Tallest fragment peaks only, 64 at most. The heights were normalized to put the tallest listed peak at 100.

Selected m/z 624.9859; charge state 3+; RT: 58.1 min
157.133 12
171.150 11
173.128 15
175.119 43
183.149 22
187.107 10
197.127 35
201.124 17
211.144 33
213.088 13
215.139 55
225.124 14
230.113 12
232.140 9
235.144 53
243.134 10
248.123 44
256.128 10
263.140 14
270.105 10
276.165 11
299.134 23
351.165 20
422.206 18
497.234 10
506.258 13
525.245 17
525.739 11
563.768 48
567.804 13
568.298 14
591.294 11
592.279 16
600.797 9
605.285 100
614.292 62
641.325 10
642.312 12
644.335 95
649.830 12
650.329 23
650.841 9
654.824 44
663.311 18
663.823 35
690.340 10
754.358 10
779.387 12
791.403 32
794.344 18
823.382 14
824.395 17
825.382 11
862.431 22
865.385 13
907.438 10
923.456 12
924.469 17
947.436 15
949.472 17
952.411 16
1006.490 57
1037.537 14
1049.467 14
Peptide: YVDGRPHSVDTVVLSTQ
Reliability: 75%
Runners-up: none of these, probability 25%
Observed mass: 1871.936 Da
Annotation: 248.123 -> y2, 263.140 -> b2, 591.294 -> b5, 506.258 -> b9^2, 563.768 -> b10^2, 614.292 -> b11^2, 663.823 -> b12^2, 230.113 -> y2-18, 605.285 -> b11-18^2, 654.824 -> b12-18^2, 235.144 -> a2

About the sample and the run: The biological source of the sample is Cupriavidus metallidurans CH34. Conditions of this sample: medium: Tris-buffered mineral salt medium with sodium gluconate. Enzyme used for proteolysis: trypsin. Spectra were acquired by HCD fragmentation; the instrument was Orbitrap Exploris 480.